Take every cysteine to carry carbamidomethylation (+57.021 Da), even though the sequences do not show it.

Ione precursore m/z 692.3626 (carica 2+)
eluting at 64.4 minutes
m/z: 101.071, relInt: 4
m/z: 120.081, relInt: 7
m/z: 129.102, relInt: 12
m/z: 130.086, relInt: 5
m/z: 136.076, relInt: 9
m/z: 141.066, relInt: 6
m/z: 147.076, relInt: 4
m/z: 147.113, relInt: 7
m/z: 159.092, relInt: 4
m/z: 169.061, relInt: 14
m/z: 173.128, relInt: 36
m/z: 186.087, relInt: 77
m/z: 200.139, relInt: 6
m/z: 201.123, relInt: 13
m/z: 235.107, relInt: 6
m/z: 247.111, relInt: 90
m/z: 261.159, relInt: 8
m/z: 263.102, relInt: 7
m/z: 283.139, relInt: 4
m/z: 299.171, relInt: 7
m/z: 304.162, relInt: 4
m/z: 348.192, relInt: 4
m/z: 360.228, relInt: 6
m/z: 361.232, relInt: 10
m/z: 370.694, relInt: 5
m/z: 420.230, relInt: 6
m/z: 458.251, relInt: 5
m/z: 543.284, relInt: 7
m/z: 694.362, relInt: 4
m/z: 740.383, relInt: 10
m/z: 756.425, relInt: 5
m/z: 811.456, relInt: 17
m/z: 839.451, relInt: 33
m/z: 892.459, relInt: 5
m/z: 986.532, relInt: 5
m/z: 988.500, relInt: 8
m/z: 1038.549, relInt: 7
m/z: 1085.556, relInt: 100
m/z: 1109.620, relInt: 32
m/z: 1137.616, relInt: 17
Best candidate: ANIPGFRPGQVPM (99%)
Modifications: none; Chemical formula: C62H98N18O16S; Calculated monoisotopic mass: 1382.7129 Da; Precursor mass error: -1.6 ppm; Share of listed intensity explained: 61%; Cleavages seen: 5 of 12; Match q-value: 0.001; Organism: Segatella baroniae; Neutral mass: 1382.711 Da; Peptide ends: one end was not made by the enzyme; Stretches of unproven order: A1-N2, G5-Q10, P12-M13
Fragment annotation:
m/z 101.071: Q immonium
m/z 120.081: F immonium
m/z 169.061: b2-NH3
m/z 186.087: b2
m/z 247.111: y2
m/z 283.139: internal-PGQ
m/z 299.171: b3
m/z 458.251: internal-PGFR
m/z 543.284: y10++
m/z 988.500: y9
m/z 1038.549: b10
m/z 1085.556: y10
m/z 1109.620: a11
m/z 1137.616: b11

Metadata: Organism(s): Segatella baroniae B14. Sample conditions: strain: B14; material: cells; medium: M2-B. enzyme=trypsin. The spectra come from Q Exactive HF, and fragmentation was by HCD.